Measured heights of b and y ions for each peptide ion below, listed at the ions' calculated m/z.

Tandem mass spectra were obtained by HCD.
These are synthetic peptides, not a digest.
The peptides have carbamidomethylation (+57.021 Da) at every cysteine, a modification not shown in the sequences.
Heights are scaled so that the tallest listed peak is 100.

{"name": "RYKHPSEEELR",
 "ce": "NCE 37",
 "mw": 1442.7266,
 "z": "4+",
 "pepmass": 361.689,
 "ions": [[175.119, 93, "y1"], [257.142, 2, "b6^3"], [288.203, 100, "y2"], [293.166, 7, "b4^2"], [320.172, 13, "b2"], [341.693, 6, "b5^2"], [385.209, 11, "b6^2"], [417.246, 31, "y3"], [448.267, 19, "b3"], [449.730, 5, "b7^2"], [546.288, 6, "y4"], [585.326, 40, "b4"], [762.363, 2, "y6"]]}

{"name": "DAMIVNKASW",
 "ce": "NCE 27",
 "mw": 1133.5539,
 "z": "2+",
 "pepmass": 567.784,
 "ions": [[187.071, 25, "b2"], [205.097, 22, "y1"], [292.129, 17, "y2"], [318.112, 73, "b3"], [352.690, 1, "y6^2"], [363.166, 1, "y3"], [386.705, 1, "b7^2"], [409.232, 3, "y7^2"], [431.196, 21, "b4"], [465.739, 1, "b9^2"], [474.752, 9, "y8^2"], [491.261, 8, "y4"], [530.264, 5, "b5"], [605.304, 35, "y5"], [644.307, 1, "b6"], [704.373, 100, "y6"], [772.402, 2, "b7"], [817.457, 49, "y7"], [843.439, 12, "b8"], [930.471, 19, "b9"], [948.497, 11, "y8"]]}

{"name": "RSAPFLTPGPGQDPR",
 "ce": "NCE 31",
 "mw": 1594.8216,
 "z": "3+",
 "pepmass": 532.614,
 "ions": [[158.092, 1, "b3^2"], [175.119, 4, "y1"], [206.619, 2, "b4^2"], [244.140, 1, "b2"], [272.172, 100, "y2"], [280.153, 1, "b5^2"], [315.178, 4, "b3"], [335.169, 4, "y6^2"], [336.695, 2, "b6^2"], [363.680, 1, "y7^2"], [387.219, 8, "b7^2"], [412.206, 17, "y8^2"], [435.745, 1, "b8^2"], [462.730, 1, "y9^2"], [515.257, 1, "y4"], [541.293, 1, "b11^2"], [559.299, 32, "b5"], [572.279, 2, "y5"], [669.331, 10, "y6"], [672.383, 35, "b6"], [726.353, 11, "y7"], [773.430, 27, "b7"], [823.406, 36, "y8"], [924.453, 2, "y9"], [927.505, 2, "b9"], [1037.537, 1, "y10"]]}

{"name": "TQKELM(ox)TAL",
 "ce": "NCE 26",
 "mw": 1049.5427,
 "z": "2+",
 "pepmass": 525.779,
 "ions": [[132.102, 28, "y1"], [203.139, 33, "y2"], [230.114, 63, "b2"], [304.187, 16, "y3"], [358.208, 5, "b3"], [374.189, 17, "b6^2"], [424.713, 71, "b7^2"], [451.222, 100, "y4"], [460.231, 68, "b8^2"], [475.255, 3, "y8^2"], [487.251, 9, "b4"], [564.306, 3, "y5"], [600.335, 13, "b5"], [747.371, 35, "b6"], [821.444, 69, "y7"], [848.418, 30, "b7"], [919.455, 31, "b8"], [949.502, 3, "y8"]]}

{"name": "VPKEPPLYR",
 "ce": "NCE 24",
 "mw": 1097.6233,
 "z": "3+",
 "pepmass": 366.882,
 "ions": [[175.119, 8, "y1"], [197.128, 2, "b2"], [227.637, 1, "b4^2"], [274.663, 5, "y4^2"], [276.163, 8, "b5^2"], [323.190, 15, "y5^2"], [324.689, 7, "b6^2"], [325.223, 2, "b3"], [338.182, 41, "y2"], [381.231, 1, "b7^2"], [451.266, 35, "y3"], [451.758, 19, "y7^2"], [454.266, 9, "b4"], [500.285, 100, "y8^2"], [548.319, 34, "y4"], [551.319, 11, "b5"], [645.372, 94, "y5"], [774.414, 47, "y6"], [902.509, 7, "y7"]]}

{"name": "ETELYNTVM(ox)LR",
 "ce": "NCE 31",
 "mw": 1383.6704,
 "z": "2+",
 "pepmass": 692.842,
 "ions": [[175.119, 14, "y1"], [231.098, 24, "b2"], [288.203, 11, "y2"], [360.140, 46, "b3"], [435.238, 20, "y3"], [456.734, 1, "y7^2"], [473.224, 9, "b4"], [534.307, 24, "y4"], [635.354, 38, "y5"], [749.397, 100, "y6"], [851.378, 1, "b7"], [912.461, 100, "y7"], [1025.545, 29, "y8"], [1154.587, 15, "y9"], [1255.635, 1, "y10"]]}

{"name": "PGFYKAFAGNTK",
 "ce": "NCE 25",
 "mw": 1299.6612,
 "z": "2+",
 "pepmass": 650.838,
 "ions": [[147.113, 25, "y1"], [155.081, 27, "b2"], [248.160, 16, "y2"], [302.150, 53, "b3"], [362.203, 4, "y3"], [419.225, 21, "y4"], [465.213, 39, "b4"], [490.262, 24, "y5"], [573.801, 46, "y10^2"], [577.785, 9, "b11^2"], [593.308, 46, "b5"], [602.311, 71, "y11^2"], [637.330, 37, "y6"], [664.345, 17, "b6"], [708.367, 100, "y7"], [811.414, 15, "b7"], [836.462, 63, "y8"], [882.451, 13, "b8"], [939.472, 4, "b9"], [999.526, 53, "y9"], [1053.515, 13, "b10"], [1146.594, 13, "y10"], [1154.563, 15, "b11"], [1203.616, 14, "y11"]]}

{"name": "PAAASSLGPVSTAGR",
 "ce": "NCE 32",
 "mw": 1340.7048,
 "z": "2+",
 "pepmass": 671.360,
 "ions": [[169.097, 43, "b2"], [175.119, 6, "y1"], [232.140, 3, "y2"], [240.134, 66, "b3"], [303.178, 4, "y3"], [311.171, 37, "b4"], [344.193, 2, "y7^2"], [398.203, 14, "b5"], [404.225, 4, "y4"], [429.246, 1, "y9^2"], [485.235, 8, "b6"], [491.257, 11, "y5"], [587.315, 1, "y13^2"], [590.326, 1, "y6"], [598.320, 6, "b7"], [622.833, 1, "y14^2"], [655.341, 4, "b8"], [687.378, 44, "y7"], [744.400, 100, "y8"], [857.484, 29, "y9"], [944.516, 35, "y10"], [1031.548, 52, "y11"], [1102.585, 25, "y12"], [1173.622, 29, "y13"], [1244.659, 13, "y14"]]}